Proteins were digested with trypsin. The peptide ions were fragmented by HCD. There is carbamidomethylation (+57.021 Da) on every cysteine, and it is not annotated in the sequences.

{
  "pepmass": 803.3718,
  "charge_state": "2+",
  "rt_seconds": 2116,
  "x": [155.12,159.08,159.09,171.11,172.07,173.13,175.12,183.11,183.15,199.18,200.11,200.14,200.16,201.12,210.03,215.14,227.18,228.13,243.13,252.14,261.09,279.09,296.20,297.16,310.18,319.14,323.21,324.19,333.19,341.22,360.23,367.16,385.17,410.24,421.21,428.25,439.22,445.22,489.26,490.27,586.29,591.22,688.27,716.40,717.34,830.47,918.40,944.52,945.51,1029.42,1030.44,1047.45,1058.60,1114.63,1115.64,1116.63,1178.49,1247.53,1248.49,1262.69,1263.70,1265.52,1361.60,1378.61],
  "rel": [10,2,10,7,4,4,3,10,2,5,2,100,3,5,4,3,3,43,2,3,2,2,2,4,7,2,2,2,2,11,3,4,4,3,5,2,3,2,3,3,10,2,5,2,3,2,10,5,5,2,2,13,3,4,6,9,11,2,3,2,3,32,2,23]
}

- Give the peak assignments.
  310.18 y2 +YK | 439.22 y3 +E | 586.29 y4 +F | 918.40 y7 +NSM | 1047.45 y8 +E | 1178.49 y9 +M | 1265.52 y10 +S | 1378.61 y11 +L | 228.13 b2 +NI | 341.22 b3 +L | 428.25 b4 +S | 421.21 y3-H2O | 1247.53 y10-H2O | 1248.49 y10-NH3 | 1361.60 y11-NH3 | 323.21 b3-H2O | 324.19 b3-NH3 | 410.24 b4-H2O | 200.14 a2 | 173.13 LS-CO internal | 183.11 LS-H2O internal | 199.18 IL-CO internal | 201.12 LS internal | 227.18 IL internal | 261.09 ME internal

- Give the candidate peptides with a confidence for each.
  NILSMENSMFEYK
P(correct): 99%

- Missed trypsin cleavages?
  Missed sites: 0.

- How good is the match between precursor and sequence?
  The theoretical m/z is 803.3680, which gives an error of +4.7 ppm.

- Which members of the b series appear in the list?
  b2, b3 and b4.

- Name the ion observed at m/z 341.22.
  m/z 341.22: b3, the first 3 residues (NIL), charge 1+.